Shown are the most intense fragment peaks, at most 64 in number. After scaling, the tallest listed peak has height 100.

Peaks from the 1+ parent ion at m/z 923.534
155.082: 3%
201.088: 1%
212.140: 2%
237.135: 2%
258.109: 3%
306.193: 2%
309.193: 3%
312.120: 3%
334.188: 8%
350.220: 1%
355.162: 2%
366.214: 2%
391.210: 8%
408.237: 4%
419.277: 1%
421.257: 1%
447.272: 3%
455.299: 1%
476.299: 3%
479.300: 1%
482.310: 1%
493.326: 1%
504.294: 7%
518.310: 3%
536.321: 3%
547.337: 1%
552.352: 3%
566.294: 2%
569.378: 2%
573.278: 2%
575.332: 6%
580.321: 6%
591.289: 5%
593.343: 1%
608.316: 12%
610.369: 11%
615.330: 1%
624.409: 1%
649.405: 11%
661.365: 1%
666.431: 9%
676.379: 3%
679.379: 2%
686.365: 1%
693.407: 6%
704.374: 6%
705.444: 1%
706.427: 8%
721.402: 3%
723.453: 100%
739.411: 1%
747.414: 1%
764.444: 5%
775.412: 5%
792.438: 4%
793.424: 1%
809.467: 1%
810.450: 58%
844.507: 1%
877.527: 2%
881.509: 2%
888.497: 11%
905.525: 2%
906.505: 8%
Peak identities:
569.378,y5
666.431,y6 +P
723.453,y7 +G
201.088,b2 +AE
258.109,b3 +G
355.162,b4 +P
608.316,b6 +PR
721.402,b7 +L
792.438,b8 +A
455.299,y4-NH3
552.352,y5-NH3
649.405,y6-NH3
706.427,y7-NH3
591.289,b6-NH3
704.374,b7-NH3
775.412,b8-NH3
580.321,a6
693.407,a7
764.444,a8
905.525,prec-H2O
906.505,prec-NH3
155.082,internal GP
408.237,internal GPPR
First choice: AEGPPRLAI
Probability correct: 99%
Other possibilities: nothing close
Formula: C41H70N12O12
Matched intensity: 56%
Cleavages seen: 6 of 8
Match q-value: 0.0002
From protein: Myeloid leukemia factor 2 (MLF2, Q15773)
Location: 224-232
Species: Homo sapiens
Residues whose order the peaks leave open: A1-E2, P5-R6

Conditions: Species sampled: Homo sapiens. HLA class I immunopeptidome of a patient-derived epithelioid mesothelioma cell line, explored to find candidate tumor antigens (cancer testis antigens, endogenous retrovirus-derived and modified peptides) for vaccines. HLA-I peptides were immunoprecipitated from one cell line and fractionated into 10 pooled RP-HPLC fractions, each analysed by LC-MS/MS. Digestion enzyme: none used. Measurements were performed with Orbitrap Fusion as the instrument.